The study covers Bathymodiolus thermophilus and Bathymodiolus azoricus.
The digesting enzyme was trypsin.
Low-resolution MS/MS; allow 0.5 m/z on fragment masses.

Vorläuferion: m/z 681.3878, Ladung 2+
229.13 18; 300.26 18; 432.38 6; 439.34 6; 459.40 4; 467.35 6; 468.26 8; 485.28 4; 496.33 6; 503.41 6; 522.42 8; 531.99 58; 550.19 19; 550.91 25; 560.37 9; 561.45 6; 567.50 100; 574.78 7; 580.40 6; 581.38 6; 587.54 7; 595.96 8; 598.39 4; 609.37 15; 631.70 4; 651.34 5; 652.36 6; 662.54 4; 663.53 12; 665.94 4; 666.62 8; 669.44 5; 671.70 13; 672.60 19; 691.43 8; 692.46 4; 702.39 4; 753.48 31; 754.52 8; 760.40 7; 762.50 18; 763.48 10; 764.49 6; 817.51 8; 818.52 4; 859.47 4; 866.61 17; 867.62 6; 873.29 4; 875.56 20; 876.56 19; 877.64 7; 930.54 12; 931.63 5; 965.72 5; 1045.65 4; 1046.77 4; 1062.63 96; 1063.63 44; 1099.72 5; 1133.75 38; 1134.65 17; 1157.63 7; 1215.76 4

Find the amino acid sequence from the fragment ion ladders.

With m/z 681.3878 and charge 2+, the precursor has a neutral mass of 1360.761 Da.

y series read C-terminus first; origin at water plus a proton (19.018):
y 432.38: +413.36 = residues not identified by this step
y 503.41: +71.03 = A
y 666.62: +163.21 = Y
y 753.48: +86.86 = S
y 866.61: +113.13 = L/I
y 965.72: +99.11 = V
y 1062.63: +96.91 = P
y 1133.75: +71.12 = A
MH+ - last y ion: 228.02 = perhaps D + L/I, or E + V, or M + P, or N + N (order unknown)

b series read N-terminus first; origin at a proton (1.007):
b2 229.13: +228.12 = perhaps D + L/I, or E + V, or M + P, or N + N (order unknown)
b3 300.26: +71.13 = A
b5 496.33: +196.07 = perhaps P + V (order unknown)
b6 609.37: +113.04 = L/I
b8 859.47: +250.10 = perhaps C + F, or C + M(+15.99), or H + L/I, or S + Y (order unknown)
b9 930.54: +71.07 = A
b 1215.76: +285.22 = perhaps E + R, or V + W (order unknown)
Beyond the last b ion, up to the whole peptide (MH+, less water): 128.00 = K/Q

Putting the steps together: [228.12]APVLSYA[285.22](K/Q). This is not a full sequence. Read L as L or I.

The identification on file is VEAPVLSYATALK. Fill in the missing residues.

VE weighs 228.111, for the gap of 228.12.
TAL weighs 285.169, for the gap of 285.22.
Calculated mass 1360.760 Da; observed 1360.761 Da.

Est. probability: 99%
Marked peaks:
  432.38 y4
  503.41 y5
  666.62 y6
  753.48 y7
  866.61 y8
  965.72 y9
  1062.63 y10
  531.99 y10++
  1133.75 y11
  567.50 y11++
  229.13 b2
  300.26 b3
  496.33 b5
  609.37 b6
  859.47 b8
  930.54 b9
  1215.76 b12
  485.28 y5-H2O
  1045.65 y10-NH3
  468.26 a5
  581.38 a6
  672.60 p-H2O++
  754.52 y7 M+1
  867.62 y8 M+1
  931.63 b9 M+1
  1063.63 y10 M+1
  1134.65 y11 M+1